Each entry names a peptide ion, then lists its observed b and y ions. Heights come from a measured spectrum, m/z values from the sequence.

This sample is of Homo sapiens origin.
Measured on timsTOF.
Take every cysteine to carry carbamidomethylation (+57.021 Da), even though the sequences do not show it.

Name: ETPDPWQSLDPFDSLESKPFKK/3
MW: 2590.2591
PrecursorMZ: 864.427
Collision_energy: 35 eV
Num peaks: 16
231.098 580 b_2
443.177 580 b_4
519.329 350 y_4
532.311 982 y_9^2+
647.424 333 y_5
711.885 717 y_12^2+
734.456 273 y_6
769.398 982 y_13^2+
825.940 563 y_14^2+
854.368 222 b_7
869.457 504 y_15^2+
933.486 427 y_16^2+
1026.526 999 y_17^2+
1054.484 102 b_9
1075.052 504 y_18^2+
1181.092 939 y_20^2+

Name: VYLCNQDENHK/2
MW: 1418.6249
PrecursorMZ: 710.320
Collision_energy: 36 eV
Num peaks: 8
398.215 999 y_3
642.284 648 y_5
650.297 736 b_5
770.343 362 y_6
884.386 571 y_7
1044.416 856 y_8
1157.500 384 y_9
1320.564 823 y_10

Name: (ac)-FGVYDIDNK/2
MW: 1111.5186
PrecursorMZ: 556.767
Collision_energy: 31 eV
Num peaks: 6
376.183 371 y_3
509.239 435 b_4
604.294 470 y_5
624.266 430 b_5
737.350 999 b_6
866.425 529 y_7

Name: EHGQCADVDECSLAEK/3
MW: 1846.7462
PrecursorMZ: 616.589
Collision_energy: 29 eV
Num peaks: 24
276.155 71 y_2
306.613 414 b_5^2+
342.132 537 b_6^2+
347.193 350 y_3
399.645 380 b_7^2+
452.189 220 b_4
460.277 37 y_4
476.208 406 y_8^2+
506.693 350 b_9^2+
525.742 470 y_9^2+
547.309 727 y_5
612.219 451 b_5
651.230 328 b_11^2+
683.257 574 b_6
707.339 671 y_6
798.284 999 b_7
836.382 324 y_7
897.352 253 b_8
951.409 410 y_8
1012.379 268 b_9
1050.477 134 y_9
1141.422 201 b_10
1165.504 220 y_10
1236.541 134 y_11

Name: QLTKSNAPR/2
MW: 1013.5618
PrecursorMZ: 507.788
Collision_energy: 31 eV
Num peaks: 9
242.150 699 b_2
272.172 522 y_2
343.209 999 y_3
457.252 699 y_4
471.293 407 b_4
672.367 845 b_6
672.379 784 y_6
743.405 684 b_7
840.457 569 b_8